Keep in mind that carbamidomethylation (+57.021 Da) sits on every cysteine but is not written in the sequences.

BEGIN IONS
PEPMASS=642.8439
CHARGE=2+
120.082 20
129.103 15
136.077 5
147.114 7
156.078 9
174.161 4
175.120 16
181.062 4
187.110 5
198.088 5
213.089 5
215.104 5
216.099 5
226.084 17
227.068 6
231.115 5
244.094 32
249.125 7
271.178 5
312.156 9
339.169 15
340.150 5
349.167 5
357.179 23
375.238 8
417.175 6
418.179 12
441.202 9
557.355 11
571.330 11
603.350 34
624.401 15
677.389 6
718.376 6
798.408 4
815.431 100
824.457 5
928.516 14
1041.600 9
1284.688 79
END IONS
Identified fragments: 175.120 (y1), 187.110 (int. DV-CO), 213.089 (int. PD), 215.104 (int. DV), 216.099 (a2), 226.084 (b2-H2O), 227.068 (b2-NH3), 244.094 (b2), 312.156 (int. PDV), 339.169 (b3-H2O), 340.150 (b3-NH3), 357.179 (b3), 375.238 (y3), 441.202 (int. PDVE), 603.350 (y5), 718.376 (y6), 798.408 (y7-NH3), 815.431 (y7), 928.516 (y8), 1041.600 (y9), 1284.688 (prec)
Hits:
1. QDIIPDVEISR - 0.99
Modifications: none
Calculated monoisotopic mass: 1283.6721 Da
Mass error: +0.9 ppm
Cleavages seen: 7 of 10
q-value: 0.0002
Protein: MAP kinase-activating death domain protein (MADD, Q8WXG6)
Residues: 995-1005
Taxon: Homo sapiens
Measured neutral mass: 1283.673 Da
Order taken from the database: Q1-D2, V7-E8, I9-S10

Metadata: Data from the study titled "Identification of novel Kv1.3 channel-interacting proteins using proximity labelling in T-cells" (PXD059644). Sample source (organism): Homo sapiens. Experimental condition: strain: Jurkat clone E6-1; material: cells; medium: RPMI-1640 with 10% FBS. Protease: trypsin. Instrument = Q Exactive. These are deconvoluted peaks, so an ion of higher charge, the precursor included, can appear at its 1+ m/z.